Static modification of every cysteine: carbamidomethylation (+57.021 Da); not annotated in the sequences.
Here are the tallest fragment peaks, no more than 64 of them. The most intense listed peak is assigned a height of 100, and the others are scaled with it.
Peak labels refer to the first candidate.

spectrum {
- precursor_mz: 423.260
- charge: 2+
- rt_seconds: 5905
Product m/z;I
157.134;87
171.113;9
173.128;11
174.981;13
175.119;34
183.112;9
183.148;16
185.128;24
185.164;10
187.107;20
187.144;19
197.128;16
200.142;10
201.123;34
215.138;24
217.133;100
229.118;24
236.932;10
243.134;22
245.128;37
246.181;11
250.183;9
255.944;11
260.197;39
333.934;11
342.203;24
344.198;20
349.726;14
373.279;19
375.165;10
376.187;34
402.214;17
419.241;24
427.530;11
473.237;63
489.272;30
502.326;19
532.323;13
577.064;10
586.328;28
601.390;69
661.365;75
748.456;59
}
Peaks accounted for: 217.133: a2 | 245.128: b2 | 260.197: y2 | 342.203: int. VEI | 344.198: b3 | 373.279: y3 | 376.187: int. FVE | 473.237: b4 | 489.272: int. FVEI | 502.326: y4 | 586.328: b5 | 601.390: y5 | 748.456: y6
Assignment: PFVEILK [firm]
Mods: none
Monoisotopic mass: 844.5058 Da
Bond coverage: 5 of 6
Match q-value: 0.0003
Protein: Hydrogenase small subunit (mbhS1, O66894)
Position in protein: 136-142
Precursor neutral mass: 844.505 Da
Order not shown by the fragments: L6-K7

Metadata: Derived from Aquifex aeolicus. Experimental condition: strain: VF5; material: cells; medium: SME mineral medium with thiosulfate under H2/CO2; time: late exponential phase; extract: total protein extract (5% SDS), S-Trap digestion. The peptides come from proteins digested with trypsin. Which instrument and fragmentation? Q Exactive and HCD.